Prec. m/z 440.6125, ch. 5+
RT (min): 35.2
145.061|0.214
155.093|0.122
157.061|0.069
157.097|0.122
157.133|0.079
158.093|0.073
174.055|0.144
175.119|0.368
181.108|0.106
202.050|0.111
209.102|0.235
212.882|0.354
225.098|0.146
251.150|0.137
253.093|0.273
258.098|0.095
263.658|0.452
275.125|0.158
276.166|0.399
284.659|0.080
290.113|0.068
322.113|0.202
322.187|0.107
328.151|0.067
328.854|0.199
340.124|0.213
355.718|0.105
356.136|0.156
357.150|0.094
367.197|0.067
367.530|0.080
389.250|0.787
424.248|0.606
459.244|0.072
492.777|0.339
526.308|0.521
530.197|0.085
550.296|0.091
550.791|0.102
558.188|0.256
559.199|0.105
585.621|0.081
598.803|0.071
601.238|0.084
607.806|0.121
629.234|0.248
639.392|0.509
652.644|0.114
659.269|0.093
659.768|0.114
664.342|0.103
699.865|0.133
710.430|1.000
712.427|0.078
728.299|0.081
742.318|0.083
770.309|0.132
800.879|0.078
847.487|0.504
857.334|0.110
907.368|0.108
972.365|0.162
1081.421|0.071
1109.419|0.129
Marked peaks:
m/z 175.119: y1 +R
m/z 276.166: y2 +T
m/z 389.250: y3 +L
m/z 526.308: y4 +H
m/z 263.658: y4(2+)
m/z 639.392: y5 +L
m/z 710.430: y6 +A
m/z 355.718: y6(2+)
m/z 847.487: y7 +H
m/z 424.248: y7(2+)
m/z 492.777: y8(2+) +H
m/z 328.854: y8(3+)
m/z 550.296: y9(2+) +D
m/z 367.197: y9(3+)
m/z 607.806: y10(2+) +D
m/z 664.342: y11(2+) +L
m/z 699.865: y12(2+) +A
m/z 652.644: y16(3+)
m/z 145.061: b2 +SG
m/z 158.093: y1-17
m/z 598.803: y10-18(2+)
m/z 157.097: internal GV
m/z 181.108: internal HA-28
m/z 209.102: internal HA
m/z 225.098: internal DH-28
m/z 251.150: internal LH
m/z 253.093: internal DH
m/z 275.125: internal HH
m/z 290.113: internal W(diox)A
m/z 322.113: internal SDH-18
m/z 322.187: internal HAL
m/z 340.124: internal SDH
m/z 356.136: internal HW(diox)
m/z 459.244: internal HHAL
m/z 367.530: y9(3+) isotope
What it could be:
#1 SGVSDHW(diox)ALDDHHALHLTR (prob. 0.85)
#2 something else (prob. 0.15)
Formula: C94H139N31O31
Calculated mass: 2198.0253 Da
Matched intensity: 72%
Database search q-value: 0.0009
Source protein: Methylcrotonoyl-CoA carboxylase beta chain, mitochondrial (MCCC2, Q9HCC0)
Protein positions: 270-288
Protein's organism: Homo sapiens
Observed mass: 2198.026 Da
Order not fixed by the main ion series: S1-G2, S4-W7

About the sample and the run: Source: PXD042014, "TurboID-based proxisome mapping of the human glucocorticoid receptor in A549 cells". This sample is of Homo sapiens origin. Digestion: trypsin. Spectra from Q Exactive HF, fragmentation method HCD.